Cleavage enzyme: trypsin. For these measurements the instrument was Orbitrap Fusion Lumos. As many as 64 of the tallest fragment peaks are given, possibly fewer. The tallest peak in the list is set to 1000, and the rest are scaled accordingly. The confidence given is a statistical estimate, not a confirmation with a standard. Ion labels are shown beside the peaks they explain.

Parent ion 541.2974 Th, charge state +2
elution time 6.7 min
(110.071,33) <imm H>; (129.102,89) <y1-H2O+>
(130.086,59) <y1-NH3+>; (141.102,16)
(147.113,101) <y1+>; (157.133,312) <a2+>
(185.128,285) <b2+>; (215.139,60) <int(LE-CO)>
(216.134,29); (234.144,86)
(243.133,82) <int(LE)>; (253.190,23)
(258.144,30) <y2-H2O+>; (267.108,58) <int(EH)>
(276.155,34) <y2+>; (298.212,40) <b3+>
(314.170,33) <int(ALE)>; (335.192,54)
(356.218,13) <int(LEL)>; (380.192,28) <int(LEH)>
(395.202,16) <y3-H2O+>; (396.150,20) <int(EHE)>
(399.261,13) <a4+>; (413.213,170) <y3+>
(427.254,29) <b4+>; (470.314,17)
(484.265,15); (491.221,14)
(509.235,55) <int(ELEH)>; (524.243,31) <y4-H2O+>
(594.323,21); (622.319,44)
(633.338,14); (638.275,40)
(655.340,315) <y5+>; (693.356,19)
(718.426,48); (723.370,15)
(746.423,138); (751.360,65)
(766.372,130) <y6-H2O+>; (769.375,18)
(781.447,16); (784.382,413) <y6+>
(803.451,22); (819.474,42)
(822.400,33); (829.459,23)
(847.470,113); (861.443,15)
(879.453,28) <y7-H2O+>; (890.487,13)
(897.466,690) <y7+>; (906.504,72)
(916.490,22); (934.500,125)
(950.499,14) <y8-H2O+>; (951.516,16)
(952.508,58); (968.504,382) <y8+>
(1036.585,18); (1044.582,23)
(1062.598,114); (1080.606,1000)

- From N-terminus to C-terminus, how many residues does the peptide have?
  Residues: 9.

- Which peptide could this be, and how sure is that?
  LALELEHEK (confidence 0.99)

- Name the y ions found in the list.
  y1, y2, y3, y5, y6, y7 and y8.

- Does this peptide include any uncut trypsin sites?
  No site was missed.

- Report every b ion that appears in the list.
  b2, b3 and b4.

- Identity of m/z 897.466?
  You are looking at y7+ at m/z 897.466, which corresponds to the last 7 residues (LELEHEK), charge 1+.